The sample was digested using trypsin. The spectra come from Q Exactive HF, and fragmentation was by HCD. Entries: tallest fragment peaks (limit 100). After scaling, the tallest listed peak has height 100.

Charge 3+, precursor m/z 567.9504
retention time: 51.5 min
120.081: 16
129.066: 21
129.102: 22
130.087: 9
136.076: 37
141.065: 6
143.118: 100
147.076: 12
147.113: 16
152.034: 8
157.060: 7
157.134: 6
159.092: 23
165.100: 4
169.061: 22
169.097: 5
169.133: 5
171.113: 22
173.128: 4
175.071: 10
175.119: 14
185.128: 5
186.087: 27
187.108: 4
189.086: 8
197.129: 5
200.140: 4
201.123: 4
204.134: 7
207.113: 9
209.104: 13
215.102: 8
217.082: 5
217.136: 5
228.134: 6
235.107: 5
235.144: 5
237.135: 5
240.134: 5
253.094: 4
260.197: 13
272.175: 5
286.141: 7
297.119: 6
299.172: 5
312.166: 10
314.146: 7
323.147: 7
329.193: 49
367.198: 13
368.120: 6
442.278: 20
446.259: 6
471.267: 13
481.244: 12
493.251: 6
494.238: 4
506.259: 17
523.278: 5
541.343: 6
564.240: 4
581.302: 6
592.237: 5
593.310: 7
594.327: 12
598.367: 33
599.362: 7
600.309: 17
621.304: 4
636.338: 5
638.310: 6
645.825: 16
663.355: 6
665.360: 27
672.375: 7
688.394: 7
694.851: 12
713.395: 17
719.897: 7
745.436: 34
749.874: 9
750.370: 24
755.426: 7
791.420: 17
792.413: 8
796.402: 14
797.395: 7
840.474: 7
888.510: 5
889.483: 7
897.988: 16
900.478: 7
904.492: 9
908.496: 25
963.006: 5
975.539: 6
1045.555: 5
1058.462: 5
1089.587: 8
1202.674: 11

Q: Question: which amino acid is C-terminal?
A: Arginine (R)

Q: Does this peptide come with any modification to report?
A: No modification to report.

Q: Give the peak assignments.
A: imm. F = 120.081, imm. Y = 136.076, y3^2 = 165.100, b2-NH3 = 169.061, y1 = 175.119, b2 = 186.087, b3-NH3 = 297.119, y3-NH3 = 312.166, b3 = 314.146, y3 = 329.193, int(DDH) = 368.120, y4 = 442.278, y13^3 = 506.259, y9^2 = 523.278, y5 = 541.343, y6 = 598.367, y11^2 = 638.310, y12^2 = 694.851, y7 = 745.436, y13-H2O^2 = 749.874, y13-NH3^2 = 750.370, y8 = 908.496, y9 = 1045.555

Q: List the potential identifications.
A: GQQLDDHYFGVIPGR, probability 99%